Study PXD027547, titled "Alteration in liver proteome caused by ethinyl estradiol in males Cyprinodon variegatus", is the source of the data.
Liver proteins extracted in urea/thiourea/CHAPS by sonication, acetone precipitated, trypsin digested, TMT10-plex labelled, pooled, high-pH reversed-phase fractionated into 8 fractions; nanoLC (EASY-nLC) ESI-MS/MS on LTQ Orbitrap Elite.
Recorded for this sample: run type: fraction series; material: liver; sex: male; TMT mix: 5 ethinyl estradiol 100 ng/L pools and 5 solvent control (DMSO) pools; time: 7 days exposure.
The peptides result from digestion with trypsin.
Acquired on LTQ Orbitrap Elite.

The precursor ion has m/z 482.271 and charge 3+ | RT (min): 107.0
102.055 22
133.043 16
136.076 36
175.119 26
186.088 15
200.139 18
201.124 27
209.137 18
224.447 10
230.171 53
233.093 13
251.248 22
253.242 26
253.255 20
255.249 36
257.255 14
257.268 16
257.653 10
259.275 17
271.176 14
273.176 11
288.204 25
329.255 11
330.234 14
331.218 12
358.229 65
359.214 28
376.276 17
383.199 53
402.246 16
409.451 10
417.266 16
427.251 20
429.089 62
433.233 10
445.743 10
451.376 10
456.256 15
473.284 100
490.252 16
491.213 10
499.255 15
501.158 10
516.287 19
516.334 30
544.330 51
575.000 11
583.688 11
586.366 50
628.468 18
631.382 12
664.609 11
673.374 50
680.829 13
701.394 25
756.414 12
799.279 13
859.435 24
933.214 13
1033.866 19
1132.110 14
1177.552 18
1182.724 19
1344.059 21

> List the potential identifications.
{"[+229.1629]-QSVEADIANLR": 0.99}

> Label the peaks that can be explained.
m/z 473.284: y4+
m/z 358.229: b1+
m/z 230.171: intact tag
m/z 544.330: b3+
m/z 586.366: y5+
m/z 673.374: b4+
m/z 516.334: a3+
m/z 175.119: y1+
m/z 701.394: y6+
m/z 288.204: y2+
m/z 859.435: b6+
m/z 102.055: Imm-E
m/z 427.251: b2-H2O+
m/z 417.266: a2+
m/z 402.246: y3+
m/z 456.256: y4-NH3+
m/z 271.176: y2-NH3+
m/z 330.234: a1+

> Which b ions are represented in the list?
b1, b3, b4 and b6.

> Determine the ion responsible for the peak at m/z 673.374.
The peak at m/z 673.374 belongs to b4+, i.e. the first 4 residues (QSVE), charge 1+.

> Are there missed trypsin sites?
The peptide contains none.

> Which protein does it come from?
Si:ch211-156l18.7 (A0A3Q2G216), residues 184 to 194 (shared; other genes: 2).